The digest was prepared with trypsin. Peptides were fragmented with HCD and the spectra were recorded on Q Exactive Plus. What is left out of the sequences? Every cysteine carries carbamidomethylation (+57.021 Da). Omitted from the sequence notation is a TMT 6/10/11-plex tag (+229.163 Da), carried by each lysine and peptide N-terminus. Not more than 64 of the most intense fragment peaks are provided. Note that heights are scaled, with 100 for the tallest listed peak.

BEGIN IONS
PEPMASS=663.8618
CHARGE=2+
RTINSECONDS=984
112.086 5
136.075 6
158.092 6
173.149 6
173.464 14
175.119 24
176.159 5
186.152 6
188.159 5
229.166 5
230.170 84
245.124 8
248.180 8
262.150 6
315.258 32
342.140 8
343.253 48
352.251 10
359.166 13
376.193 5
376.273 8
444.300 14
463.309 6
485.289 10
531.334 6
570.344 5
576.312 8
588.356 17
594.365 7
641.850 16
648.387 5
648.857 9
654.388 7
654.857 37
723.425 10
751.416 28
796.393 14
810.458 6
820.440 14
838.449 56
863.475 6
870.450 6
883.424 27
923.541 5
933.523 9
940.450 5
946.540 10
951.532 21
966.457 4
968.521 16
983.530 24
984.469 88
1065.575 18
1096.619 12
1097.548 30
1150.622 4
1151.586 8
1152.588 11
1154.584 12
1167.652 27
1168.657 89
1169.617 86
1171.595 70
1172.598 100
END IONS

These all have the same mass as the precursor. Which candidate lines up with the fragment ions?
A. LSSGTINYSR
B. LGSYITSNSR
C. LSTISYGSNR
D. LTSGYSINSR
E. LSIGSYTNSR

D (LTSGYSINSR). Number of matched b and y ions: 6 for A, 8 for B, 8 for C, 15 for D and 8 for E.

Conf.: 99%
Peak annotations: 984.469: y9 | 230.170: intact tag | 838.449: b6 | 343.253: b1 | 654.857: prec-H2O++ | 315.258: a1 | 751.416: b5 | 883.424: y8 | 175.119: y1 | 951.532: b7 | 1065.575: b8 | 588.356: b4 | 796.393: y7 | 444.300: b2 | 820.440: b6-H2O | 359.166: y3-NH3 | 723.425: a5 | 933.523: b7-H2O | 245.124: y2-NH3 | 576.312: y5 | 136.075: imm(Y) | 810.458: a6 | 531.334: b3 | 262.150: y2 | 158.092: y1-NH3 | 570.344: b4-H2O | 376.193: y3 | 923.541: a7 | 112.086: imm(R-NH3) | 966.457: y9-H2O